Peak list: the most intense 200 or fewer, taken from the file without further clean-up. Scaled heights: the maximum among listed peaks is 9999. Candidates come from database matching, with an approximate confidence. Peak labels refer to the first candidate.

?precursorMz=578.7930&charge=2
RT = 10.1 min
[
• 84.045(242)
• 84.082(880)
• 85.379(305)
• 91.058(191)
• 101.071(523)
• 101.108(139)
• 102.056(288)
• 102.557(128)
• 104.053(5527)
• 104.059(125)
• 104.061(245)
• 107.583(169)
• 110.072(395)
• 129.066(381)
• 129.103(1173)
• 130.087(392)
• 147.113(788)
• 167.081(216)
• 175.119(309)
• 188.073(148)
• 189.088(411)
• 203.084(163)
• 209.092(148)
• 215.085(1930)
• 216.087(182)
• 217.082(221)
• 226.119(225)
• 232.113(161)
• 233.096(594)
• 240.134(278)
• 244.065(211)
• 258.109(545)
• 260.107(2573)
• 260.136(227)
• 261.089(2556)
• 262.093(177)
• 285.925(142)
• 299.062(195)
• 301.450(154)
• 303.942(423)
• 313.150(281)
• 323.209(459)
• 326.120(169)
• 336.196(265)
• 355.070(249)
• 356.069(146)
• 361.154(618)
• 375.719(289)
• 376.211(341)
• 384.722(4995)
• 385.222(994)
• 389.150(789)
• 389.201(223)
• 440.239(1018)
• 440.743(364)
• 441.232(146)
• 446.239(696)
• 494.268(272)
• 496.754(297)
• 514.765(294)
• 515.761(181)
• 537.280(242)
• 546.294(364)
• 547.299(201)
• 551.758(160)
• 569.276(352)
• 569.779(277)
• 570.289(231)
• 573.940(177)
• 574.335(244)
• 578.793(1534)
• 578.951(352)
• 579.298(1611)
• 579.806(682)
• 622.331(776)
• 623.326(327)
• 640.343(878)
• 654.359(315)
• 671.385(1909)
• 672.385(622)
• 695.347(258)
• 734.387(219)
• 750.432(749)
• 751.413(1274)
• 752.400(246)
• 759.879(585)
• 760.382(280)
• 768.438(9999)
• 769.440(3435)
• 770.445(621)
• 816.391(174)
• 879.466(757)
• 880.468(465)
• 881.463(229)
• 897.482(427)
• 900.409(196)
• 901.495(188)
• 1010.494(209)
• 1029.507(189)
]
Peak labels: y1+ = 147.113, y4+ = 446.239, y5+ = 574.335, y6+ = 671.385, y6++ = 336.196, y7+ = 768.438, y7++ = 384.722, y8+ = 897.482, y9++ = 514.765, b2+ = 129.066, b3+ = 260.107, b4+ = 389.150, y1-H2O+ = 129.103, y1-NH3+ = 130.087, y6-NH3+ = 654.359, y7-NH3+ = 751.413, y7-NH3++ = 376.211, y8-H2O+ = 879.466, y8-H2O++ = 440.239, a2+ = 101.071, a3+ = 232.113, a4+ = 361.154, p++ = 578.793, int. AM = 203.084, int. ME-CO = 233.096, int. ME = 261.089, int. PPK = 323.209, int. PPKGNQ = 622.331, immonium E-H2O = 84.045, immonium K-NH3 = 84.082, immonium K = 101.108, immonium E = 102.056, immonium M = 104.053, int. ME iso1 = 262.093, y7++ iso1 = 385.222, y8-H2O++ iso1 = 440.743, p++ iso1 = 579.298, y6+ iso1 = 672.385, y7+ iso1 = 769.440, y7+ iso2 = 770.445, y8-H2O+ iso1 = 880.468
Match: GAMEPPKGNQK (99%)
Modified residues: none
Chemical formula: C48H81N15O16S
Backbone bonds with an ion: 7 of 10
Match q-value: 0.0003
Protein: Myomesin-1 (Myom1, Q62234)
Protein positions: 1655-1665
Taxon: Mus musculus
Residues whose order the peaks leave open: G1-A2, G8-Q10

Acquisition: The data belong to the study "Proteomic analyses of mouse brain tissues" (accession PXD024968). Species of origin: Mus musculus. The protein sample was treated with trypsin for digestion. Spectra were recorded on Q Exactive HF using HCD fragmentation.